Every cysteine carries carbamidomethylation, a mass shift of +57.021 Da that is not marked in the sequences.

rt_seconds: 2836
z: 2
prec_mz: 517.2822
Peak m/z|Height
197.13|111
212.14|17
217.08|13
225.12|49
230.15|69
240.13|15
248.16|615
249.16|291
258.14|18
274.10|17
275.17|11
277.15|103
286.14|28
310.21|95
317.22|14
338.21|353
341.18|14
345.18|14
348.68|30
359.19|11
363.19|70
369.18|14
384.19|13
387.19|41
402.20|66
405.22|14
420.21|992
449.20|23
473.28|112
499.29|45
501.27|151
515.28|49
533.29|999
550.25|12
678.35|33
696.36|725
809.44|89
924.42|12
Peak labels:
y_2 +TK: 248.16
y_3 +D: 363.19
y_4 +G: 420.21
y_5 +I: 533.29
y_6 +Y: 696.36
y_6++: 348.68
y_7 +L: 809.44
y_7++: 405.22
b_2 +[Gln->pyro-Glu]-QL: 225.12
b_3 +L: 338.21
b_4 +Y: 501.27
y_2-H2O: 230.15
y_3-H2O: 345.18
y_4-H2O: 402.20
y_5-H2O: 515.28
y_5-H2O++: 258.14
y_6-H2O: 678.35
a_2: 197.13
a_3: 310.21
a_4: 473.28
int DT: 217.08
int LY-CO: 249.16
int GDT: 274.10
int LY: 277.15
int IGD: 286.14
int IGDT: 387.19
int YIGD: 449.20
Peptide call: [Gln->pyro-Glu]-QLLYIGDTK
Estimated confidence: almost certain
Formula: C48H76N10O15
Precursor mass error: +0.7 ppm
Bonds covered: 6 of 8
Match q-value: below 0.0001
Protein: NADH dehydrogenase [ubiquinone] 1 alpha subcomplex subunit (CTHT_0027690, G0S775)
Location: 139-147
Organism: Chaetomium thermophilum
Residues whose order the peaks leave open: Q1-L2, T8-K9

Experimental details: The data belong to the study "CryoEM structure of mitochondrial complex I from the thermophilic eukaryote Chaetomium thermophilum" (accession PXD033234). Origin (species): Thermochaetoides thermophila. The sample: material: purified mitochondrial complex I. Proteins were digested with trypsin. Spectra from Orbitrap Fusion Lumos, fragmentation method HCD.